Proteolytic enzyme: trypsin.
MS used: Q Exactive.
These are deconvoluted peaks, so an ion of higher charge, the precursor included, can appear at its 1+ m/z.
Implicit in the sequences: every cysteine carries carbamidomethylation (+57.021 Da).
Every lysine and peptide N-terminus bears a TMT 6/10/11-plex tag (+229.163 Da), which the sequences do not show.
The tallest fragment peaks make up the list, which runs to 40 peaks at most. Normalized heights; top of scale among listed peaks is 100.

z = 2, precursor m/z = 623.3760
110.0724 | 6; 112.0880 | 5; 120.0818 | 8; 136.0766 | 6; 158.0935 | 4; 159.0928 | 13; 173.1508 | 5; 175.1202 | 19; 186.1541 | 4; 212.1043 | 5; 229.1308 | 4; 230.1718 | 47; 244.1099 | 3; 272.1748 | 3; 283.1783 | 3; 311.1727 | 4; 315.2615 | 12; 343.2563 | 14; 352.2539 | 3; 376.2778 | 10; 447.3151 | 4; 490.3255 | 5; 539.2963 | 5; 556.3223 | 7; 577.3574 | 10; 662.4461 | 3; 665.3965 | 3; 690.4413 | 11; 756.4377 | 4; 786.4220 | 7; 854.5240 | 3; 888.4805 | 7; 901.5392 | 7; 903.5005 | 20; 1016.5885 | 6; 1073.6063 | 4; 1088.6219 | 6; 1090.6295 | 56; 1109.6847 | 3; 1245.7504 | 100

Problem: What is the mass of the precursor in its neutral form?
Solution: (m/z − 1.00728) × 2 = 1244.737 Da.

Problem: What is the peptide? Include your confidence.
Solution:
- LFSLPGGVAR	highly likely

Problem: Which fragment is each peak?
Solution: 1245.75 parent, 230.17 whole tag, 903.50 y9, 175.12 y1, 343.26 b1, 315.26 a1, 690.44 b4, 577.36 b3, 120.08 Imm-F, 556.32 y6, 901.54 b7, 212.10 internal-PGG, 112.09 Imm-R-NH3, 539.30 y6-NH3, 490.33 b2, 158.09 y1-NH3, 756.44 y8, 229.13 y2-NH3, 311.17 internal-PGGV, 662.45 a4